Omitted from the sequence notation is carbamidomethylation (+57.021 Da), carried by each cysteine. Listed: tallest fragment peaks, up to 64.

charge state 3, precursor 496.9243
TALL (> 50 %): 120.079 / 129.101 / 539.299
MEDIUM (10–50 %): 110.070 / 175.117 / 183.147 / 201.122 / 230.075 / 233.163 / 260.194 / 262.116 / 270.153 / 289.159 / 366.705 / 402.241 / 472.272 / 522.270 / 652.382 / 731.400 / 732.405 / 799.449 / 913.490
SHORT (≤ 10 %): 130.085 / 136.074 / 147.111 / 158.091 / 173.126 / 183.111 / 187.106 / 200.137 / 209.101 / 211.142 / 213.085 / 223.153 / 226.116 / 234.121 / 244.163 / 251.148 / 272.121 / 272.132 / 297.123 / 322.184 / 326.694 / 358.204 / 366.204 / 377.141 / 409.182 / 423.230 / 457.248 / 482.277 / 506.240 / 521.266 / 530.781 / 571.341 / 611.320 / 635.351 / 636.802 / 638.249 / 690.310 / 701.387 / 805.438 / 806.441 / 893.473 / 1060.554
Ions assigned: 110.07 [imm(H)], 120.08 [imm(F)], 158.09 [y(1)-NH3], 175.12 [y(1)], 183.11 [b(2)-NH3], 200.14 [b(2)], 223.15 [int. LH-CO], 230.08 [int. DN], 234.12 [int. NF-CO], 251.15 [int. LH], 262.12 [int. NF], 270.15 [y(4)^2], 272.13 [y(2)-NH3], 289.16 [y(2)], 326.69 [y(5)^2], 377.14 [int. DNF], 402.24 [y(3)], 409.18 [int. FNF], 457.25 [y(7)^2], 522.27 [y(4)-NH3], 530.78 [y(8)^2], 539.30 [y(4)], 635.35 [y(5)-NH3], 636.80 [y(10)-NH3^2], 652.38 [y(5)], 690.31 [b(6)], 799.45 [y(6)], 913.49 [y(7)], 1060.55 [y(8)]
Call: AKDNFNFLHLNR [highly likely, 90%]
Formula: C67H101N21O18; Theoretical neutral mass: 1487.7633 Da; Share of listed intensity explained: 54%; Bonds covered: 9 of 11; Species: Homo sapiens; Neutral mass: 1487.751 Da

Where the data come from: The material is from Homo sapiens. Experimental condition: clinical group: histologically normal; time: adult; material: ovary; extract: SDS-PAGE gel protein fractionation; method: gel fractionation, LTQ Orbitrap Elite; fraction: 06. Enzyme used for proteolysis: trypsin. Fragmentation was done with HCD.